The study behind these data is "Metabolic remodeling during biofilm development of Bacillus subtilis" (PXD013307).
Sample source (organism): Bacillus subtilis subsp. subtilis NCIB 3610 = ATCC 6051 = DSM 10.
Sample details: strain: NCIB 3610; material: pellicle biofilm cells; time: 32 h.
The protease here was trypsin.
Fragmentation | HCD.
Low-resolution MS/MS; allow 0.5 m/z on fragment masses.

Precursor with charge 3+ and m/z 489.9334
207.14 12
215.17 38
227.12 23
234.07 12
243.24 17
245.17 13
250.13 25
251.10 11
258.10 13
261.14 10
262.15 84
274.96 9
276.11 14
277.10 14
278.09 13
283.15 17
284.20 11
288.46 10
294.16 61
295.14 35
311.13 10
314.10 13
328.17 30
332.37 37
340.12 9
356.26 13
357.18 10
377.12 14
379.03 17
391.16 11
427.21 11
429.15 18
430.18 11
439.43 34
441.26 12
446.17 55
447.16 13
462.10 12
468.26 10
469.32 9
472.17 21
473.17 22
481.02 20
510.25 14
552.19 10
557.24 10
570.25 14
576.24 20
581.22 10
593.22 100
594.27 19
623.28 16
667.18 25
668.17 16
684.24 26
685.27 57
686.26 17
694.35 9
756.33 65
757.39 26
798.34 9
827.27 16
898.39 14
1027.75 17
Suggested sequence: TILLEAAYFNGQK
How sure: almost certain, 99%
Lower-ranked matches: n/a
Modified residues: none
Elemental formula: C68H106N16O20
Theoretical neutral mass: 1466.7769 Da
Matched intensity: 35%
Protein's organism: Bacillus subtilis
Order not shown by the fragments: T1-I2, N10-K13
Peak annotations:
b2: 215.17
y2-17: 258.10
y3-18: 314.10
b3: 328.17
y4-17 or b8-18^2: 429.15
b4: 441.26
y4: 446.17
y4 iso1: 447.16
b5: 570.25
y5-17: 576.24
y5: 593.22
y5 iso1: 594.27
b7-18: 694.35
y6: 756.33
y6 iso1: 757.39
y7: 827.27
y8: 898.39